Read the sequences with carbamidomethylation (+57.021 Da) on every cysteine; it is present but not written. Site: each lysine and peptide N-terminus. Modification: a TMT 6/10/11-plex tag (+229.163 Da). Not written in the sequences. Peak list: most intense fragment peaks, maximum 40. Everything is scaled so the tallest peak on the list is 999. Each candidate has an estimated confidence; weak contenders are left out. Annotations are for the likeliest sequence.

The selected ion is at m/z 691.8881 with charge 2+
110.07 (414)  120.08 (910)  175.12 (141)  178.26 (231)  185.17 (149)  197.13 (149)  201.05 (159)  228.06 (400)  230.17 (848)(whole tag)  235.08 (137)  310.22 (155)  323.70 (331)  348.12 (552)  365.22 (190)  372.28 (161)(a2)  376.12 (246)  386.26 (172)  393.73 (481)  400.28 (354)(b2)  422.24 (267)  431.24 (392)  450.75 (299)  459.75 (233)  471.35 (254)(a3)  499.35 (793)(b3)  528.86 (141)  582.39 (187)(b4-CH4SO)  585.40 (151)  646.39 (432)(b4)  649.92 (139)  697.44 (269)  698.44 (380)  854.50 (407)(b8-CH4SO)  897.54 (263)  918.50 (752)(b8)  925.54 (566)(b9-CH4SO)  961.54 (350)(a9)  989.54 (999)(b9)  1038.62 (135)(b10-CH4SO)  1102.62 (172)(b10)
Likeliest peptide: GIVM[Oxidation]TGGGALVY
Confidence: almost certain
Runners-up: n/a
PTMs: oxidation on M4; Formula: C59[13C]4H104N13[15N]O18S; Share of listed intensity explained: 47%; Backbone bonds with an ion: 6 of 11; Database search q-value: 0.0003; Source protein: Cell shape-determining protein MreB (mreB, B8FZ06); Order taken from the database: G1-I2, T5-G8, V11-Y12

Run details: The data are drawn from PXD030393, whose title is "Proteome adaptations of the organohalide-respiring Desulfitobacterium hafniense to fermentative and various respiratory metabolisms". The sample analysed here came from Desulfitobacterium hafniense DCB-2. The sample: strain: DCB-2; material: cells; extract: OFF-Gel peptide fraction; fraction: 05. Enzyme: trypsin. The mass spectrometer used was Orbitrap Fusion Lumos, with HCD as the fragmentation method.